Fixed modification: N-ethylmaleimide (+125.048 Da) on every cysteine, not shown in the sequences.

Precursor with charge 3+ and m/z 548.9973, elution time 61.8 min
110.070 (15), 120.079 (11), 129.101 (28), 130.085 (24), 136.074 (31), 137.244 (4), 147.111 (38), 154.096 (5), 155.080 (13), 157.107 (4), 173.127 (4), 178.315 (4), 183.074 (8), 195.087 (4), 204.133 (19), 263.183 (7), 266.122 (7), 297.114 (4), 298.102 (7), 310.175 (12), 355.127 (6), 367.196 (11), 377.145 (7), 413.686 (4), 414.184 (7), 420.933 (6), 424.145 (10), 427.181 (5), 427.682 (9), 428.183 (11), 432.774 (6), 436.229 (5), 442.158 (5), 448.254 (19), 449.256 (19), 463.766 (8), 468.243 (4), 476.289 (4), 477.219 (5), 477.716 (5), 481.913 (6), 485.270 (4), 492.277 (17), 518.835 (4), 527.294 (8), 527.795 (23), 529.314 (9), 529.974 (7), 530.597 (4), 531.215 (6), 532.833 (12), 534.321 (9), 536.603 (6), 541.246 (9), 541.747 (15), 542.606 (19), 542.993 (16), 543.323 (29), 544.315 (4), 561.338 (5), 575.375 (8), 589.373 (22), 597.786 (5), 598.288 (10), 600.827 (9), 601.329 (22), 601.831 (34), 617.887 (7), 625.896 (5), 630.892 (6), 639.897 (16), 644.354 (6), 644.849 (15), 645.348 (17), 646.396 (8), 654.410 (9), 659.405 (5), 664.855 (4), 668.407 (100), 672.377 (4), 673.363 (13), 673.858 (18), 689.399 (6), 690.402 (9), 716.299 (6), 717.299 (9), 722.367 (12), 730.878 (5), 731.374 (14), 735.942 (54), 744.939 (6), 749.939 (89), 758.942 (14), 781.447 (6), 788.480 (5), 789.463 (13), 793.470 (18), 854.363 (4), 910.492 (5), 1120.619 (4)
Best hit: RVIRPLESLLTGYK
Conf.: 99%
Other contenders: -
Molecular formula: C75H129N21O20
Error: -1.3 ppm
Share of listed intensity explained: 44%
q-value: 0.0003
Neutral mass: 1643.970 Da
Stretches of unproven order: V2-R4, P5-L6
Marked peaks:
ion	m/z
b_12 2+	668.407
b_13 2+	749.939
y_13-H2O 2+	735.942
y_1	147.111
Imm-Y	136.074
p-NH3 3+	543.323
y_1-H2O	129.101
y_1-NH3	130.085
b_10 2+	589.373
b_11 2+	639.897
p-H2O 3+	542.993
b_9 2+	532.833
y_2	310.175
b_2-NH3 2+	120.079
y_3	367.196
b_4 2+	263.183
y_13 2+	744.939
y_7	781.447
b_7 2+	432.774
b_11-H2O 2+	630.892
b_12-H2O 2+	659.405
y_8	910.492
b_8 2+	476.289
y_10	1120.619
y_4	468.243

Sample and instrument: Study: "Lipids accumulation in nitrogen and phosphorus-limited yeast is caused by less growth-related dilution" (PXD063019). The study covers Yarrowia lipolytica and Rhodotorula toruloides. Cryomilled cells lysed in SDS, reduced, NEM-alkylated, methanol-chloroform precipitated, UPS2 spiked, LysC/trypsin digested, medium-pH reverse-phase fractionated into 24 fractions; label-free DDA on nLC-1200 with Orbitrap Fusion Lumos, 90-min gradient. Conditions of this sample: strain: IFO0880; material: cells; method: label-free data-dependent acquisition, Orbitrap Fusion Lumos. The proteins had been digested by trypsin. Fragmentation used: HCD.